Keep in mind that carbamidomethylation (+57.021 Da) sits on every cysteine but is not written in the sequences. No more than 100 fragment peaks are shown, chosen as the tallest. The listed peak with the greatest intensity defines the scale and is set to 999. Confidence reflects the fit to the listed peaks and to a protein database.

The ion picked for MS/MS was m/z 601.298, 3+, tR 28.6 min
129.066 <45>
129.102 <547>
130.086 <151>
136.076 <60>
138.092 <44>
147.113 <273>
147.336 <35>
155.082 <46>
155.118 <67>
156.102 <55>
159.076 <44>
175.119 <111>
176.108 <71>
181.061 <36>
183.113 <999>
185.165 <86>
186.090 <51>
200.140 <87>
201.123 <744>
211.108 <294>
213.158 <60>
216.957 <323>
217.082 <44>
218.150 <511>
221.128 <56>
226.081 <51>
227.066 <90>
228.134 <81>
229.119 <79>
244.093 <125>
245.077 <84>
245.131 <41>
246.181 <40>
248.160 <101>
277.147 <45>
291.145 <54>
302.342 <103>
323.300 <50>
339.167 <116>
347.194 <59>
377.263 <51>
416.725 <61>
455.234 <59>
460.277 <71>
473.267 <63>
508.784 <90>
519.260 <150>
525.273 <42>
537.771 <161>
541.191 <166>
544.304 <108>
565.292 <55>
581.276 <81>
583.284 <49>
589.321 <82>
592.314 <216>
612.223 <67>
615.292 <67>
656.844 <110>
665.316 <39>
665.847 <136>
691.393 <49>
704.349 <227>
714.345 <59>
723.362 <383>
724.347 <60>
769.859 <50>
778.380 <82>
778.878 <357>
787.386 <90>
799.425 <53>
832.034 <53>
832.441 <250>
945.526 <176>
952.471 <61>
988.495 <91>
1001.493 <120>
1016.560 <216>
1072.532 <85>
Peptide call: EVQDENAALKDELEAK - 0.99
Modified residues: none | Chemical formula: C75H124N20O31 | Theoretical neutral mass: 1800.8741 Da | Bonds covered: 13 of 15 | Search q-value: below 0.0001
Peak annotations: {"129.10": "y1-H2O", "130.09": "y1-NH3", "147.11": "y1", "200.14": "y2-H2O", "201.12": "a2", "211.11": "b2-H2O", "217.08": "internal DE-CO", "218.15": "y2", "227.07": "internal DE-H2O", "228.13": "internal VQ", "229.12": "b2", "244.09": "internal QD", "245.08": "internal DE", "339.17": "b3-H2O", "347.19": "y3", "416.73": "y7^2", "460.28": "y4", "473.27": "y8^2", "508.78": "y9^2", "544.30": "y10^2", "589.32": "y5", "592.31": "y11-H2O^2", "656.84": "y12-H2O^2", "665.85": "y12^2", "704.35": "y6", "723.36": "y13^2", "778.38": "y14-H2O^2", "778.88": "y14-NH3^2", "787.39": "y14^2", "832.44": "y7", "945.53": "y8", "1016.56": "y9"}

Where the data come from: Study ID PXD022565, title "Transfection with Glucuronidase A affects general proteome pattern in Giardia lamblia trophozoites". Sample source (organism): Giardia duodenalis assemblage B. The sample: strain: WBC6; material: trophozoites; genotype: wild type (untransfected); medium: modified TYI-S-33. Proteolytic enzyme: trypsin. Acquisition details: instrument Q Exactive HF, fragmentation HCD.